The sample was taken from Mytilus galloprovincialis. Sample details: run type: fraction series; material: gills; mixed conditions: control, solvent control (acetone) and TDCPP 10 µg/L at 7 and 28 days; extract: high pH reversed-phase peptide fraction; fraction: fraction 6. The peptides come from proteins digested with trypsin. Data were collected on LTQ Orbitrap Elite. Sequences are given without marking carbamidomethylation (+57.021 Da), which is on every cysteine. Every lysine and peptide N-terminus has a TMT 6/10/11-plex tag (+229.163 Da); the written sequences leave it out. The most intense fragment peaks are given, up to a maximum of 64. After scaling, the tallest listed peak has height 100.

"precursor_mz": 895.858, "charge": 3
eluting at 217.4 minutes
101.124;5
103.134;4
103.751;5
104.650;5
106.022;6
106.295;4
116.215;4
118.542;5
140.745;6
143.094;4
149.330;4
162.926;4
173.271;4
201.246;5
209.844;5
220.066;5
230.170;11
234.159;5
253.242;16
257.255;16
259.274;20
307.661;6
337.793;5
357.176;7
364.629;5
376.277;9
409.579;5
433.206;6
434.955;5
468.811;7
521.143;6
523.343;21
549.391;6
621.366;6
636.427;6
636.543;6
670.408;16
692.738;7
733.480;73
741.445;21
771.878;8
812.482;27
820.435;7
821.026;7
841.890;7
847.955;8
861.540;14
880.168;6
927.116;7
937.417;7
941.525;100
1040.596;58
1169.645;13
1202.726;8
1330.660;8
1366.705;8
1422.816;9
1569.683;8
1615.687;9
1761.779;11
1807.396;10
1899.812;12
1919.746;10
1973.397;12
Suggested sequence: LQAQAAEVQTTLLEVQPLFK
Match probability: 0.99
Modifications: only the fixed ones
Chemical formula: C117[13C]8H207N27[15N]2O35
Bond coverage: 11 of 19
Order taken from the database: L1-Q4, Q9-L12, L13-V15
Annotation:
  230.17 whole tag
  357.18 internal EVQ
  376.28 y1
  523.34 y2
  636.43 y3
  670.41 b4
  733.48 y4
  741.45 b5
  812.48 b6
  861.54 y5
  941.53 b7
  1040.60 b8
  1202.73 y8